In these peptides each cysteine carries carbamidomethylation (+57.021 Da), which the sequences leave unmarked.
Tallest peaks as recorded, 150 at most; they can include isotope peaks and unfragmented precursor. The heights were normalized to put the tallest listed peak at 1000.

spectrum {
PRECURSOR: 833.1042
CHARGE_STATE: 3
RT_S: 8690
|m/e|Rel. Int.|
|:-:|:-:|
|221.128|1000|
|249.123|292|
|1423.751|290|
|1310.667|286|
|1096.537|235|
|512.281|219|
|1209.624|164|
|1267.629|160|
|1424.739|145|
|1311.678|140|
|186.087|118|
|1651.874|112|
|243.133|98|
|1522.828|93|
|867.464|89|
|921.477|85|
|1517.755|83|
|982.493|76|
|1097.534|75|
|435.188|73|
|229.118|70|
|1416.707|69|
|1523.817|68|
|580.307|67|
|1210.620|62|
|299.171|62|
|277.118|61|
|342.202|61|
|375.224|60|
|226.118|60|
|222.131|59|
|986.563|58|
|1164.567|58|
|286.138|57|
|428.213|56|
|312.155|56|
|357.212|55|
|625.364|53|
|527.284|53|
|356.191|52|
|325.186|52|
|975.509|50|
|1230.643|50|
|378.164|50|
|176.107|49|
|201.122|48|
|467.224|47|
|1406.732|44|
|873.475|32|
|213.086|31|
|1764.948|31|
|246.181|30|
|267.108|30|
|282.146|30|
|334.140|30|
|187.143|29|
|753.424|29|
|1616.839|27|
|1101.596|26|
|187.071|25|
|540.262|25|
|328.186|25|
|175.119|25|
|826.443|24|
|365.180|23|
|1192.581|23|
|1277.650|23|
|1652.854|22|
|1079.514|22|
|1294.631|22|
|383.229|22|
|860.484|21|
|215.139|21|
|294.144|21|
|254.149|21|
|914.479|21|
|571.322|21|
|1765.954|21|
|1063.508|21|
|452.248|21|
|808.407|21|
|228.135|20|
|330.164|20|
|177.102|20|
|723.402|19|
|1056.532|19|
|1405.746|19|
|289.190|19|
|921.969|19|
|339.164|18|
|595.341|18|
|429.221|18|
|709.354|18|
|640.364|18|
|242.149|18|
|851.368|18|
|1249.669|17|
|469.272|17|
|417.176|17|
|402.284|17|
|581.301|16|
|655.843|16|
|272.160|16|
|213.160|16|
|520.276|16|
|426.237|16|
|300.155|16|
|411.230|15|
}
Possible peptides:
#1 TFEGLGQLEVLTLNDNQIHEVK	0.99
Molecular formula: C110H177N29O37
Calculated mass: 2496.2860 Da
Explained intensity: 70%
Bonds covered: 18 of 21
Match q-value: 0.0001
Residues whose order the peaks leave open: T1-F2, G6-Q7, V21-K22
Peak annotations: internal-GQ at 186.087, internal-EG at 187.071, internal-LT-CO at 187.143, internal-EV-CO at 201.122, internal-VL at 213.160, internal-LT at 215.139, a2 at 221.128, a2+i at 222.131, internal-LN at 228.135, internal-EV at 229.118, internal-QL at 242.149, internal-LE at 243.133, y2 at 246.181, b2 at 249.123, internal-HE at 267.108, internal-FE at 277.118, internal-EGL-H2O at 282.146, internal-LGQ at 299.171, internal-EGL at 300.155, internal-FEG at 334.140, internal-LEV at 342.202, internal-NQI at 356.191, y3-H2O at 357.212, y3 at 375.224, b3 at 378.164, b4-H2O at 417.176, internal-GQLE at 428.213, b4 at 435.188, y4 at 512.281, y9-NH3^2 at 540.262, y5 at 625.364, y11^2 at 655.843, y6 at 753.424, y14^2 at 826.443, y7 at 867.464, y17^2 at 975.509, y8 at 982.493, b10-H2O at 1056.532, y9-NH3 at 1079.514, y9 at 1096.537, y9+i at 1097.534, y10-NH3 at 1192.581, y10 at 1209.624, y10+i at 1210.620, y11 at 1310.667, y11+i at 1311.678, y12-H2O at 1405.746, y12-NH3 at 1406.732, y12 at 1423.751, y13 at 1522.828, y14 at 1651.874, y15 at 1764.948, y15+i at 1765.954

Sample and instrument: The proteins were cleaved with trypsin. The spectra were recorded on Q Exactive Plus.